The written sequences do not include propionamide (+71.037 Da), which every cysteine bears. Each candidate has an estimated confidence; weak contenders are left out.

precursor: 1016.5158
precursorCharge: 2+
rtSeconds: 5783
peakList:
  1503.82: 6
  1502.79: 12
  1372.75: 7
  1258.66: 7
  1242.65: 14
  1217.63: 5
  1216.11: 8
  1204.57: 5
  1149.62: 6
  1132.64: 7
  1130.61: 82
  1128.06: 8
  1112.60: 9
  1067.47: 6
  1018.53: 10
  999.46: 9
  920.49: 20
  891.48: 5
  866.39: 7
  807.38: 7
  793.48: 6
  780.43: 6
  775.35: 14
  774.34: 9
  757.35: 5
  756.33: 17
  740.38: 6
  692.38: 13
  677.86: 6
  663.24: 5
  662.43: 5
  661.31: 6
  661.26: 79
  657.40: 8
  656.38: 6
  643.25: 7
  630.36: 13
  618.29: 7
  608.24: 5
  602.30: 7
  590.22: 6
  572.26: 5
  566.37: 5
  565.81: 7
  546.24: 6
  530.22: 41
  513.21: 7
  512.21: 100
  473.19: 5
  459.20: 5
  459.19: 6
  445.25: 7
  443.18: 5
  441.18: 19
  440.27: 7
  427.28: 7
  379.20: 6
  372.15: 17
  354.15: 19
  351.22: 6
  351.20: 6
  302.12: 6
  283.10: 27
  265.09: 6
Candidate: (+27.99)-AGGSASAMLQPLLDNQVGFK
Probability correct: 85%
Competing matches: none close
PTMs: formylation on the N-terminus
Calculated monoisotopic mass: 2031.0095 Da
Mass error: +3.7 ppm
Explained intensity: 64%
Bonds covered: 10 of 19
Protein match: Proteasome subunit beta type-1 (PSMB1, P20618)
Position in protein: 165-184
Observed mass: 2031.017 Da
Peak labels: {"512.21": "b7-H2O", "1130.61": "y10", "661.26": "b8", "530.22": "b7", "283.10": "b4-H2O", "920.49": "y8", "354.15": "b5-H2O", "441.18": "b6-H2O", "372.15": "b5", "756.33": "b9-H2O", "692.38": "y6", "1502.79": "y13", "774.34": "b9", "999.46": "b11", "1112.60": "y10-H2O", "565.81": "y10²⁺", "643.25": "b8-H2O", "1258.66": "y11", "459.19": "b6", "677.86": "y12-NH3²⁺", "351.20": "y3"}

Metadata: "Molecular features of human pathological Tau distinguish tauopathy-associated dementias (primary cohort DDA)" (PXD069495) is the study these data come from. The sample is from Homo sapiens. Conditions of this sample: material: cerebral cortex; clinical group: chronic traumatic encephalopathy; extract: sarkosyl-insoluble fraction. Enzyme: trypsin. Source instrument: timsTOF Pro.